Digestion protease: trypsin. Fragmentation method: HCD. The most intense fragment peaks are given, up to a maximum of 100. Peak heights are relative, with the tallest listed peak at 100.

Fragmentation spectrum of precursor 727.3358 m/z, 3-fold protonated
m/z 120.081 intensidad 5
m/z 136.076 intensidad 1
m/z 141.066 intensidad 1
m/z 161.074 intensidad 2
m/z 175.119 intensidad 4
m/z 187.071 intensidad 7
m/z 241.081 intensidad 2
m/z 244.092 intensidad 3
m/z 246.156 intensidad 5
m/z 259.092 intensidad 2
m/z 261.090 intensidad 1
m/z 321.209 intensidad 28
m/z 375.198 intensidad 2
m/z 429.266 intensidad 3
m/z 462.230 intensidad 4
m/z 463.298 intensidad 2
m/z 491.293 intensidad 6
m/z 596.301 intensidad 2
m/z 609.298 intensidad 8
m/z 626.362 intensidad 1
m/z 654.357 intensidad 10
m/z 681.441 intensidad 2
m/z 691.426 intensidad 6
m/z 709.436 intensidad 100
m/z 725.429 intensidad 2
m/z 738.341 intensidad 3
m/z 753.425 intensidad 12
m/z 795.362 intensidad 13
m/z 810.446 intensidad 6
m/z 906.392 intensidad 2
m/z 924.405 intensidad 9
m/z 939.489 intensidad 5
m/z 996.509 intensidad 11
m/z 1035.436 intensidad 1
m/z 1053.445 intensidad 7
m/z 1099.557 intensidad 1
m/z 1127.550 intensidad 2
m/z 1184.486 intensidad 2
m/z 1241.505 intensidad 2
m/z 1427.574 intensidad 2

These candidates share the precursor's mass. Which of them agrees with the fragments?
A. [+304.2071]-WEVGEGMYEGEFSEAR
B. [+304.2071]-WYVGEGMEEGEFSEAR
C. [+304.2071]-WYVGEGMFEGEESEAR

B, peptide [+304.2071]-WYVGEGMEEGEFSEAR.

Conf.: 0.99
Explained peaks: y1+ (175.119), y2+ (246.156), y3+ (375.198), y4+ (462.230), y5+ (609.298), y6+ (738.341), y7+ (795.362), y8+ (924.405), y9+ (1053.445), y10+ (1184.486), y11+ (1241.505), y13+ (1427.574), b1+ (491.293), b2+ (654.357), b3+ (753.425), b4+ (810.446), b5+ (939.489), b6+ (996.509), b7+ (1127.550), y8-H2O+ (906.392), y9-H2O+ (1035.436), a1+ (463.298), a2+ (626.362), a3+ (725.429), a7+ (1099.557), int GE (187.071), int EE-H2O (241.081), int GEG (244.092), int EE (259.092), int ME (261.090), immonium F (120.081), immonium Y (136.076)